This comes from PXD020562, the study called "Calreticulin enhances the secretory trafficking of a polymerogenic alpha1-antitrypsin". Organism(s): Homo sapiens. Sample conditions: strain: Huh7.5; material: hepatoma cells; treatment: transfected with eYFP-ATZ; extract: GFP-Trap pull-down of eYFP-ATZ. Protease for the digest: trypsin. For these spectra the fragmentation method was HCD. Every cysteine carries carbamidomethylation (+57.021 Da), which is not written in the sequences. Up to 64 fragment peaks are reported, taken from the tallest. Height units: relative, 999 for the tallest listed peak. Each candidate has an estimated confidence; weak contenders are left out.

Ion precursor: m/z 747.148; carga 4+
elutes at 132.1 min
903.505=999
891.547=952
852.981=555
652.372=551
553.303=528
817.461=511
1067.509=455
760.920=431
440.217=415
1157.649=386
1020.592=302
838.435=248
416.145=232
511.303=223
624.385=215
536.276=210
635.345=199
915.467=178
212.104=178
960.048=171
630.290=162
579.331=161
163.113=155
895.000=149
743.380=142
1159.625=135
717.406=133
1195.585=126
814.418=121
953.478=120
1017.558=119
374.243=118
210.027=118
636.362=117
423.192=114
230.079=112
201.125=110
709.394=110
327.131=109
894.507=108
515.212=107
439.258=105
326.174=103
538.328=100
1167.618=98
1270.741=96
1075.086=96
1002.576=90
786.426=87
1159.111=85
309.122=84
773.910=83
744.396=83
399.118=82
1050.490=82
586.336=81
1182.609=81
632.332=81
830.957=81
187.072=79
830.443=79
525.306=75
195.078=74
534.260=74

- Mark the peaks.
  374.243,y3 +NLK
511.303,y4 +H
624.385,y5 +L
891.547,y8 +PAV
1020.592,y9 +E
1157.649,y10 +H
579.331,y10++
1270.741,y11 +L
717.406,y12++ +Y
760.920,y13++ +S
817.461,y14++ +L
852.981,y15++ +A
903.505,y16++ +T
960.048,y17++ +L
1017.558,y18++ +D
1167.618,y21++ +GEN
212.104,b2 +NP
327.131,b3 +D
440.217,b4 +I
553.303,b5 +L
652.372,b6 +V
709.394,b7 +G
838.435,b8 +E
1067.509,b10 +ND
1002.576,y9-H2O
894.507,y16-H2O++
895.000,y16-NH3++
1159.111,y21-NH3++
195.078,b2-NH3
309.122,b3-H2O
423.192,b4-NH3
536.276,b5-NH3
635.345,b6-NH3
1050.490,b10-NH3
525.306,a5
187.072,int. GE
201.125,int. LS
230.079,int. ND
326.174,int. PDI
416.145,int. GEND
439.258,int. PDIL
538.328,int. PDILV

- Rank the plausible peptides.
  NPDILVGENDLTALSYLHEPAVLHNLK (prob. 99%)

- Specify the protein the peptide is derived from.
  Unconventional myosin-Vb (MYO5B, Q9ULV0), residues 64 to 90.

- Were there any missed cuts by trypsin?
  None.

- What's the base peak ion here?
  The identity of the m/z 903.505 peak is y16++: the last 16 residues (TALSYLHEPAVLHNLK), charge 2+.

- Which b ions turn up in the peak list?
  b2, b3, b4, b5, b6, b7, b8 and b10.